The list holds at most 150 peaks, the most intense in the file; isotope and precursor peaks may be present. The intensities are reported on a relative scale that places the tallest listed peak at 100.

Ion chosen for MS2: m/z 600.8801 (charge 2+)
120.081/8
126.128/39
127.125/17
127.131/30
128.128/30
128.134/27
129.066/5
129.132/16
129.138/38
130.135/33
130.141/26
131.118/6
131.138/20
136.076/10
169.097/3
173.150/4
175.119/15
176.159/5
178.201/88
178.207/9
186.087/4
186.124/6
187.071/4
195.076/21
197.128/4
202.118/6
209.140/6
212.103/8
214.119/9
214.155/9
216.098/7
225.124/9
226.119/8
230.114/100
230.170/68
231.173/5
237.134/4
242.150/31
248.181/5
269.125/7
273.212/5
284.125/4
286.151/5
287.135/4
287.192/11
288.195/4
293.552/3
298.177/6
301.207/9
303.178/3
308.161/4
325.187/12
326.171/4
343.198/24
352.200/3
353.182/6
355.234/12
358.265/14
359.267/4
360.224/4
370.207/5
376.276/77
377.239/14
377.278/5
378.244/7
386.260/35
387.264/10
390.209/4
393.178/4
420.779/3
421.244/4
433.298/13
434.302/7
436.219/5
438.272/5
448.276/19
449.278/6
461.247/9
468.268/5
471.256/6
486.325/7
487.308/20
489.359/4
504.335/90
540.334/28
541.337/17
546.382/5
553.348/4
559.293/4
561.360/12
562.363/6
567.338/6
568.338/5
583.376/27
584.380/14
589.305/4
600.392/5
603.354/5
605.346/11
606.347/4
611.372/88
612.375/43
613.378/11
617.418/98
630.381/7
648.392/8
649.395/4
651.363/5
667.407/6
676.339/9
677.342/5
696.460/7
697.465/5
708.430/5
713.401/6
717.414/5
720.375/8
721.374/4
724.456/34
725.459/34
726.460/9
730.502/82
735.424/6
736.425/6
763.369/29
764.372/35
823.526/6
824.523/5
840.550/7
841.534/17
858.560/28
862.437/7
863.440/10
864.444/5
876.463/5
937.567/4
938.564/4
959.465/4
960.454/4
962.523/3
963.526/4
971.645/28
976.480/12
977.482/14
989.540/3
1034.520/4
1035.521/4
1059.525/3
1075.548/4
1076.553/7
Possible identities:
- TQLQLLQK[TMT6plex], confident
Modified residues: a TMT 6/10/11-plex tag on K8
Elemental formula: C51[13C]4H98N13[15N]O15
Theoretical neutral mass: 1199.7441 Da
Share of listed intensity explained: 46%
Bonds covered: 6 of 7
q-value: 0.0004
Source protein: Golgin subfamily A member 3 (Golga3, P55937)
Neutral mass: 1199.746 Da
Order not fixed by the main ion series: T1-Q2
Matched peaks: reporter ion = 126.128, reporter ion = 127.125, reporter ion = 127.131, reporter ion = 128.128, reporter ion = 128.134, reporter ion = 129.132, reporter ion = 129.138, reporter ion = 130.135, reporter ion = 130.141, reporter ion = 131.138, a2 = 202.118, b2-H2O = 212.103, b2 = 230.114, tag ion = 230.170, tag ion iso1 = 231.173, b3-H2O = 325.187, b3-NH3 = 326.171, b3 = 343.198, internal LQL = 355.234, y1-H2O = 358.265, y1-H2O iso1 = 359.267, internal QLQ = 370.207, y1 = 376.276, y1 iso1 = 377.278, b4 = 471.256, y6(2+) = 486.325, y2-NH3 = 487.308, y2 = 504.335, y3 = 617.418, y4 = 730.502, y5-NH3 = 841.534, y5 = 858.560, y6 = 971.645

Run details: The biological source of the sample is Mus musculus. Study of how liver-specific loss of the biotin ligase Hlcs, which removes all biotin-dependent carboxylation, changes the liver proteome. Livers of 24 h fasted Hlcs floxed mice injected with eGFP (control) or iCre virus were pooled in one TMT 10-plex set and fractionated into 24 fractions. Experimental condition: run type: fraction series; material: liver; genotype: Hlcs floxed; time: 24 h fasted; tmt mix: eGFP-injected control and iCre-injected Hlcs liver knockout; fraction: 3. The digestion used trypsin. Instrument: Orbitrap Fusion Lumos; fragmentation: HCD.